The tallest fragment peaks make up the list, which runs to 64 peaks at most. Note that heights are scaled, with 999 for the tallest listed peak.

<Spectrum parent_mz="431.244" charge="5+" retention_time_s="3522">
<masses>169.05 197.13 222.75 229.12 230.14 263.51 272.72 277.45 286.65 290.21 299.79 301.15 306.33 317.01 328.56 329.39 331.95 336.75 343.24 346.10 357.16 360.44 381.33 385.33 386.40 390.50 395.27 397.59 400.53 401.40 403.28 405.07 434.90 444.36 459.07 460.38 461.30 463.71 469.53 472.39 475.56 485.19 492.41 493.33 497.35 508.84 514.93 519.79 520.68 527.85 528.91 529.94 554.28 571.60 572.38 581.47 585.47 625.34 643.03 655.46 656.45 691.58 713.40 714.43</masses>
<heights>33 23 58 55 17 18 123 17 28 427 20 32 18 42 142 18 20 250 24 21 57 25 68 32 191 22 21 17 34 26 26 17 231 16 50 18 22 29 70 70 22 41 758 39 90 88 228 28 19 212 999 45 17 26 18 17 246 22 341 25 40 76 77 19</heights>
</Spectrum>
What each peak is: y5++ at 336.75, y6++ +V at 386.40, y7++ +P at 434.90, y8++ +D at 492.41, y12+++ at 508.84, y13+++ +G at 527.85, b4 at 459.07, b9++ at 528.91, b10++ +I at 585.47, b11++ +D at 643.03
Top candidate: GHYTIGK(+57.02)EIIDPVLDRIR
Certainty: 0.45
Alternatives: GHYTIGKE(+57.02)IIDPVLDRIR (confidence 0.25); another sequence or form (confidence 0.30)
The site of the modification is ambiguous.

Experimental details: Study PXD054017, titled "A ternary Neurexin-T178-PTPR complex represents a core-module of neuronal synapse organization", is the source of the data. The study covers Mus musculus and Rattus norvegicus. Sample details: material: brain membrane fraction; treatment: affinity purification with anti-RTN4R; method: Orbitrap Elite, CID top10. Protease for the digest: trypsin. Fragment m/z values are accurate only to about 0.5.